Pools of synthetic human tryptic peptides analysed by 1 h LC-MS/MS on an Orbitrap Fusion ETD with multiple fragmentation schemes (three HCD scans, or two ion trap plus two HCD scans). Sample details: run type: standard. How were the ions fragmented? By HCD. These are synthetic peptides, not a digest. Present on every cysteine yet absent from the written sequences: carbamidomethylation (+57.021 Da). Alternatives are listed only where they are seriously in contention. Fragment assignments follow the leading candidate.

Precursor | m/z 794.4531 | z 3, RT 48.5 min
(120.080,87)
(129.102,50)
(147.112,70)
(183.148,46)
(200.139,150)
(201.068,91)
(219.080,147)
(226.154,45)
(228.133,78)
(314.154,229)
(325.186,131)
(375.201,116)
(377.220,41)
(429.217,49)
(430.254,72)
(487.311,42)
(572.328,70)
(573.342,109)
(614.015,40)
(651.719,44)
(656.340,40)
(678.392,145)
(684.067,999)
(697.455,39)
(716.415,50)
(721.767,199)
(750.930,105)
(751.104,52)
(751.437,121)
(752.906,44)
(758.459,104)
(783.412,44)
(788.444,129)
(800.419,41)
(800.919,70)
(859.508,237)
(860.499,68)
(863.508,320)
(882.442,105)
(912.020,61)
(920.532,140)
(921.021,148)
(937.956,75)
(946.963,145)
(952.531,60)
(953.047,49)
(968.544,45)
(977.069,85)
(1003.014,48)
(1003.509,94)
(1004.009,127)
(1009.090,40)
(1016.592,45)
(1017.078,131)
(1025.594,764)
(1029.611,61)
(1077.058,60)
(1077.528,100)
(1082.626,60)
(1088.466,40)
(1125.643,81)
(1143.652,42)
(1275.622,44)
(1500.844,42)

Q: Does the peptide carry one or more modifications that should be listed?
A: No modifications to list.

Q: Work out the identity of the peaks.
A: 120.080 (immonium F) | 129.102 (y1-H2O+) | 147.112 (y1+) | 200.139 (int. LN-CO) | 201.068 (b2-H2O+) | 219.080 (b2+) | 226.154 (int. PK) | 228.133 (int. LN) | 314.154 (b3-H2O+) | 325.186 (int. PLN) | 375.201 (int. FLN) | 377.220 (y3+) | 429.217 (b4+) | 430.254 (y8++) | 572.328 (y11++) | 573.342 (y5+) | 656.340 (b6+) | 684.067 (y19+++) | 750.930 (y14++) | 751.437 (y14++ isotope) | 752.906 (b14-H2O++) | 758.459 (y7+) | 788.444 (parent-H2O+++) | 859.508 (y8+) | 863.508 (y16++) | 912.020 (y17-NH3++) | 920.532 (y17++) | 968.544 (y18-NH3++) | 977.069 (y18++) | 1016.592 (y19-H2O++) | 1017.078 (y19-NH3++) | 1025.594 (y19++) | 1029.611 (y10+) | 1125.643 (y21++) | 1143.652 (y11+) | 1500.844 (y14+)

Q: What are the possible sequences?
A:
* MSLPLNPKPFLNGLTGKPVMVK | 99%